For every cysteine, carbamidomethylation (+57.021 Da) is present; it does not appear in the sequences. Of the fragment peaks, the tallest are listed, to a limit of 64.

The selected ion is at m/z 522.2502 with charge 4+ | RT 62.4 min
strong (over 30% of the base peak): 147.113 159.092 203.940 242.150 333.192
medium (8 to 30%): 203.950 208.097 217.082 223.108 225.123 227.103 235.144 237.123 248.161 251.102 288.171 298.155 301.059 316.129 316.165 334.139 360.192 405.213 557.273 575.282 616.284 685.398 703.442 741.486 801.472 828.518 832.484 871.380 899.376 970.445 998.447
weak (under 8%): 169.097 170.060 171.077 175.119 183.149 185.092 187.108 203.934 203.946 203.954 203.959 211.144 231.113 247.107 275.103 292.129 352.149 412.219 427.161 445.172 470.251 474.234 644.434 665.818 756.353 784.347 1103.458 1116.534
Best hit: LQYSTYVDNDNRFHWK
Certainty: 0.99
Molecular formula: C95H132N26O28
Calculated monoisotopic mass: 2084.9704 Da
Precursor mass error: +0.6 ppm
Share of listed intensity explained: 52%
Backbone bonds with an ion: 8 of 15
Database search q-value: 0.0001
Precursor neutral mass: 2084.972 Da
Annotation: y1+ at 147.11, Imm-W at 159.09, int(YS-CO) at 223.11, b2-NH3+ at 225.12, b2+ at 242.15, int(YS) at 251.10, int(QY) at 292.13, y2-NH3+ at 316.17, y2+ at 333.19, int(YST-H2O) at 334.14, int(YST) at 352.15, b3+ at 405.21, y3+ at 470.25, b4-H2O+ at 474.23, b5-H2O+ at 575.28, y9++ at 616.28, y10++ at 665.82, b6+ at 756.35, b8+ at 970.45, y8+ at 1116.53

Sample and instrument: Enzyme: trypsin. The spectra were recorded on Q Exactive.